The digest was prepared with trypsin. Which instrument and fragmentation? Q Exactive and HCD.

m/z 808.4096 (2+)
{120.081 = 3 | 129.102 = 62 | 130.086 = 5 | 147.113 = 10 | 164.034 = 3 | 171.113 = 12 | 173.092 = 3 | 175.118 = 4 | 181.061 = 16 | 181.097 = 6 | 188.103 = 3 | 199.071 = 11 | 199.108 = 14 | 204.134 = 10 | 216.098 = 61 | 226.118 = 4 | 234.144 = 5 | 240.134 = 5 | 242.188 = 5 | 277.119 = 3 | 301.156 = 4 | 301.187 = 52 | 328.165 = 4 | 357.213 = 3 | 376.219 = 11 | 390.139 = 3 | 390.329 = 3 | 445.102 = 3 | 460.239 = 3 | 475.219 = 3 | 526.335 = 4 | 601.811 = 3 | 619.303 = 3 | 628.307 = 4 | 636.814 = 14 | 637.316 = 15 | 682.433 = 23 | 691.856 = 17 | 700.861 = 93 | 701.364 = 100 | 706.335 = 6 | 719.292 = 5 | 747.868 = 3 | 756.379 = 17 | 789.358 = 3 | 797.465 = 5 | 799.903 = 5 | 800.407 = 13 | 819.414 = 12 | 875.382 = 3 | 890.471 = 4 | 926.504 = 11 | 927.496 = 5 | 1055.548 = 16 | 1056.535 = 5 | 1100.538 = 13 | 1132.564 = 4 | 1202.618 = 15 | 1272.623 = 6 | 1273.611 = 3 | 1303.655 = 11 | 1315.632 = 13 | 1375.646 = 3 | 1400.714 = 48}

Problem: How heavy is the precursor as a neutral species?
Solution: 1614.805 Da [(m/z − 1.00728) × 2].

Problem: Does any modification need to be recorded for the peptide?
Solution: No, there is none to report.

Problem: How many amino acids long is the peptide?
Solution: Length: 14 residues.

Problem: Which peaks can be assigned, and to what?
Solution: 147.113 y1 +K, 204.134 y2 +G, 301.187 y3 +P, 526.335 y5 +PK, 682.433 y6 +R, 797.465 y7 +D, 926.504 y8 +E, 1055.548 y9 +E, 1202.618 y10 +F, 601.811 y10 2+, 1303.655 y11 +T, 1400.714 y12 +P, 700.861 y12 2+, 216.098 b2 +SQ, 1315.632 b11, 129.102 y1-H2O, 130.086 y1-NH3, 691.856 y12-H2O 2+, 756.379 y13-NH3 2+, 199.071 b2-NH3, 188.103 a2, 171.113 internal PT-CO, 181.097 internal PT-H2O, 199.108 internal PT, 226.118 internal QP, 277.119 internal FE, 475.219 internal PTFE, 719.292 internal PTFEED, 120.081 F immonium, 701.364 y12 2+ isotope

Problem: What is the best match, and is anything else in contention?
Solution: SQPTFEEDRPKPGK 0.99

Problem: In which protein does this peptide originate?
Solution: Uncharacterized protein (NEMVEDRAFT_v1g241282, A7RX44), residues 30 to 43; it is shared, with other genes numbering 1.

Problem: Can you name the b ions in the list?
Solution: b2 and b11.

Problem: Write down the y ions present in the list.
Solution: y1, y2, y3, y5, y6, y7, y8, y9, y10, y11 and y12.

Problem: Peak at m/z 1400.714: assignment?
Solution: m/z 1400.714, ion y12, the last 12 residues (PTFEEDRPKPGK), charge 1+.